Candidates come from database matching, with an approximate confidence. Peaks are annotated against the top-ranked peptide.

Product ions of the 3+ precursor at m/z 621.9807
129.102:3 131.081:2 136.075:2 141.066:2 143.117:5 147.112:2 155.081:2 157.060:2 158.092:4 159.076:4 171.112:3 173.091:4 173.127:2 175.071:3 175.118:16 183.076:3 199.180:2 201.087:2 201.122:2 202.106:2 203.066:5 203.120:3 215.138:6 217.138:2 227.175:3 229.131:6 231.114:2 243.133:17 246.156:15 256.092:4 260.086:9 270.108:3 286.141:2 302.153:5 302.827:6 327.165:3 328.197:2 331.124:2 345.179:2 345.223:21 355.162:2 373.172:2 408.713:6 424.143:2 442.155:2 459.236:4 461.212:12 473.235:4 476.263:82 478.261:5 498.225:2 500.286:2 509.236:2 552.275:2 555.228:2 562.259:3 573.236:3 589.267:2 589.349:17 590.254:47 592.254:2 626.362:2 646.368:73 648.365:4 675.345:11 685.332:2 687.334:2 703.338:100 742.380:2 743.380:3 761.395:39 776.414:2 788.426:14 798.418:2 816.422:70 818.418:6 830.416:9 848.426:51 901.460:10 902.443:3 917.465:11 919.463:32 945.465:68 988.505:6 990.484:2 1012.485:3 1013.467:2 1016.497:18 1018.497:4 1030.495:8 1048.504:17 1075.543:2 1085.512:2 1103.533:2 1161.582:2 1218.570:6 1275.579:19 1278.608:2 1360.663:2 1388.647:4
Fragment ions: 175.118 y1, 246.156 y2, 345.223 y3, 476.263 y4, 589.349 y5, 646.368 y6, 761.395 y7, 848.426 y8, 919.463 y9, 1048.504 y10, 1161.582 y11, 461.212 b3, 590.254 b4, 703.338 b5, 816.422 b6, 408.713 b6(2+), 945.465 b7, 473.235 b7(2+), 1016.497 b8, 1103.533 b9, 552.275 b9(2+), 1218.570 b10, 1275.579 b11, 158.092 y1-17, 229.131 y2-17, 328.197 y3-17, 459.236 y4-17, 743.380 y7-18, 830.416 y8-18, 901.460 y9-18, 902.443 y9-17, 1030.495 y10-18, 685.332 b5-18, 798.418 b6-18, 1085.512 b9-18, 562.259 a4, 675.345 a5, 788.426 a6, 917.465 a7, 988.505 a8, 1075.543 a9, 131.081 internal AS-28, 141.066 internal AS-18, 143.117 internal GI-28, 159.076 internal AS, 171.112 internal GI, 173.091 internal EA-28, 175.071 internal SD-28, 183.076 internal EA-18, 199.180 internal IL-28, 201.087 internal EA, 203.066 internal SD, 203.120 internal MV-28, 215.138 internal EI-28, 227.175 internal IL, 231.114 internal MV, 243.133 internal EI, 260.086 internal SDG, 286.141 internal DGI, 302.153 internal GIM, 331.124 internal ASDG, 373.172 internal SDGI
Best match: (+42.01)-RFDEILEASDGIMVAR
Probability: 0.75
Other contenders: other (0.25)

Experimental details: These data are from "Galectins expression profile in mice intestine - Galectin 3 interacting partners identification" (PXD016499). Biological source: Mus musculus. Sample details: strain: C57BL/6; material: jejunum enterocytes. Digestion of the proteins employed trypsin. The method of fragmentation was HCD.